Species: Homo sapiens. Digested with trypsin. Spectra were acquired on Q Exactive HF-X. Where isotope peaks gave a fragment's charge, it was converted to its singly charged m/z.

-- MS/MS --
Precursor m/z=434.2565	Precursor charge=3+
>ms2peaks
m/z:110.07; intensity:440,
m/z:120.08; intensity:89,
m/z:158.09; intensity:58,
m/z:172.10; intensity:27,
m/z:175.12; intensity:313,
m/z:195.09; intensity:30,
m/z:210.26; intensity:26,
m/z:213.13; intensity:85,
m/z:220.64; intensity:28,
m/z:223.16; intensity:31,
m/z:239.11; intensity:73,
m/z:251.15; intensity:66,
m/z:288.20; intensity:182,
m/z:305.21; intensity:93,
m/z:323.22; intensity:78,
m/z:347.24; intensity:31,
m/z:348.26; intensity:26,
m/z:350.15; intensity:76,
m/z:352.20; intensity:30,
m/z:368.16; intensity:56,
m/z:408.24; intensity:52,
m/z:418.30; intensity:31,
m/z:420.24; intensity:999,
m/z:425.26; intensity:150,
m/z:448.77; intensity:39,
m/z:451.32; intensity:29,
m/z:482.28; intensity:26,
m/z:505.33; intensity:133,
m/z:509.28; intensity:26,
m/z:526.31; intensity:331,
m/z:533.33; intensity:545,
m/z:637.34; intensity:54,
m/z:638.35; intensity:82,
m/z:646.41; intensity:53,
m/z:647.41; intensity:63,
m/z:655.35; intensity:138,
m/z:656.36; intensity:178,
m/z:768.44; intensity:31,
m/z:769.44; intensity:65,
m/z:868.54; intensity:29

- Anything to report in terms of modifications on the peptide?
  Yes, the peptide is modified: a TMTpro tag on the N-terminus.

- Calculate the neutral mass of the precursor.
  The neutral mass is 1299.748 Da, from (m/z − 1.00728) × 3.

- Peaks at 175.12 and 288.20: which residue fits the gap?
  The residue matching the gap of 113.08 is leucine or isoleucine (L/I), residue mass 113.08.

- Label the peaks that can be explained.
  y1 175.12
y2 288.20
y3 425.26
y3²⁺ 213.13
y4 526.31
y5 655.35
y6 768.44
b1 420.24
b2 533.33
b3 646.41
y1-NH3 158.09
y3-NH3 408.24
y4-NH3 509.28
y5-H2O 637.34
a2 505.33
HL-CO internal 223.16
TH internal 239.11
HL internal 251.15
ETH-H2O internal 350.15
THL internal 352.20
ETH internal 368.16
imm(H) 110.07
intact tag 305.21

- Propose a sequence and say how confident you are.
  (tmtpro)-DILETHLR (confidence 99%)

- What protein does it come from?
  DNA-dependent protein kinase catalytic subunit (PRKDC, P78527), residues 1413 to 1420.

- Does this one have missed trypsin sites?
  None were missed.

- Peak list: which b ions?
  b1, b2 and b3.

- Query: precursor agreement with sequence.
  The m/z should be 434.2563 in theory, so the error is +0.4 ppm.